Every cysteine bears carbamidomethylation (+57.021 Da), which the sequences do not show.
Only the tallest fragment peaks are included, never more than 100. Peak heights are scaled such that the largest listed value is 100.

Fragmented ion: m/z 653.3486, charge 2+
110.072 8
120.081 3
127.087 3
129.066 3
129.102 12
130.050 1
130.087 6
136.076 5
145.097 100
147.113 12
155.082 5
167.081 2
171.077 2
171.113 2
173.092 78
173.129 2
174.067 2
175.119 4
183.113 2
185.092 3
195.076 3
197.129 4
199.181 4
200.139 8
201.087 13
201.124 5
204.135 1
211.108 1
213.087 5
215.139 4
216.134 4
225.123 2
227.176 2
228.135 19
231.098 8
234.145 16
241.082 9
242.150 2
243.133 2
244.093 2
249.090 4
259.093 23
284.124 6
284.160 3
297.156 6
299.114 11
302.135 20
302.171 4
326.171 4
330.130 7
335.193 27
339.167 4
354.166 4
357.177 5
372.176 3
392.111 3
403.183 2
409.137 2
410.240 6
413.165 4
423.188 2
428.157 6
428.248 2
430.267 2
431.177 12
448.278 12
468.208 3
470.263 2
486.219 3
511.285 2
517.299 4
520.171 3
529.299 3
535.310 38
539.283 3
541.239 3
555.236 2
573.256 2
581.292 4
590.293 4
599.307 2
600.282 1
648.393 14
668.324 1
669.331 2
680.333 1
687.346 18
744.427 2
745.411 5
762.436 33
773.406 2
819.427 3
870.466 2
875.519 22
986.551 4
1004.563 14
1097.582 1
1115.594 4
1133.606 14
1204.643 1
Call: TAEEINISITSK, possible, 50% / TAEEINISLTSK, possible, 50%
Observed mass: 1304.683 Da
Peak assignments under the best match:
129.10  y1-H2O
130.09  y1-NH3
145.10  a2
147.11  y1
155.08  b2-H2O
173.09  b2
173.13  internal IS-CO
183.11  internal IS-H2O
197.13  internal IT-H2O
200.14  internal IN-CO
201.09  internal AE
201.12  internal IS
215.14  internal IT
216.13  y2-H2O
225.12  internal EI-H2O
228.14  internal IN
231.10  internal EE-CO
234.15  y2
241.08  internal EE-H2O
243.13  internal EI
259.09  internal EE
284.12  b3-H2O
284.16  internal SIT-H2O
302.14  b3
302.17  internal SIT
330.13  internal AEE
335.19  y3
339.17  internal EIN-H2O
354.17  internal EEI-H2O
357.18  internal EIN
372.18  internal EEI
403.18  a4
413.17  b4-H2O
428.25  internal INIS
430.27  y4-H2O
431.18  b4
448.28  y4
470.26  internal EINI
486.22  internal EEIN
517.30  y5-H2O
535.31  y5
648.39  y6
744.43  y7-H2O
745.41  y7-NH3
762.44  y7
875.52  y8
986.55  y9-H2O
1004.56  y9
1115.59  y10-H2O
1133.61  y10
1204.64  y11

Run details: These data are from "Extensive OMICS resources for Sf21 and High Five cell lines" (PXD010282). The study's record names Spodoptera frugiperda and Trichoplusia ni. Experimental condition: strain: Sf21; material: cells; extract: tryptic peptides, high pH reversed-phase prefractionated; method: MaxQuant Andromeda peak list, HCD FTMS. The proteins were cleaved with trypsin. Fragments with a clear isotope pattern were recalculated as singly charged ions.